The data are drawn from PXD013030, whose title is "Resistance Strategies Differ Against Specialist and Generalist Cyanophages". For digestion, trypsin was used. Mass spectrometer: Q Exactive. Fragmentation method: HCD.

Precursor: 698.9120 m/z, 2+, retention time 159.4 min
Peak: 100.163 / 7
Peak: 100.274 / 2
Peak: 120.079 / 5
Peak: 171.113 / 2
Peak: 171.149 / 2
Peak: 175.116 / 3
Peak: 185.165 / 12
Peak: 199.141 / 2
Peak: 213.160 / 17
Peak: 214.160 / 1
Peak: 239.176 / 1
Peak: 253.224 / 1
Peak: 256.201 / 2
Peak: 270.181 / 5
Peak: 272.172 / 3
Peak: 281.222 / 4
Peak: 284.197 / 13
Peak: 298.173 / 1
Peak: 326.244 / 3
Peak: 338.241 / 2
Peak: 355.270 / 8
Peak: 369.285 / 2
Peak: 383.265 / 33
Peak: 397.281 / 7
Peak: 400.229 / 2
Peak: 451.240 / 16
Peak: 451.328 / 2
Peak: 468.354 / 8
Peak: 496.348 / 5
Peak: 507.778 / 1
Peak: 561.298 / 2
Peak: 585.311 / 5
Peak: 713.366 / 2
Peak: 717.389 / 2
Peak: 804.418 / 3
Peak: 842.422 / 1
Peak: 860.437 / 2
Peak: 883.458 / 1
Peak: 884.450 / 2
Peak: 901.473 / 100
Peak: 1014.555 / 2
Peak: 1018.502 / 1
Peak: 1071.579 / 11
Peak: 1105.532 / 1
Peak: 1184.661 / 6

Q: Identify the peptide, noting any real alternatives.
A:
1) LVIGIPSGVTGVER	confident, 99%

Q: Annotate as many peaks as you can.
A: 175.116 -> y1+ | 561.298 -> y5+ | 717.389 -> y7+ | 804.418 -> y8+ | 901.473 -> y9+ | 451.240 -> y9++ | 1014.555 -> y10+ | 507.778 -> y10++ | 1071.579 -> y11+ | 1184.661 -> y12+ | 213.160 -> b2+ | 326.244 -> b3+ | 383.265 -> b4+ | 496.348 -> b5+ | 883.458 -> y9-H2O+ | 884.450 -> y9-NH3+ | 185.165 -> a2+ | 355.270 -> a4+ | 468.354 -> a5+ | 171.113 -> int. IG | 270.181 -> int. VIG | 284.197 -> int. IGI | 298.173 -> int. IPS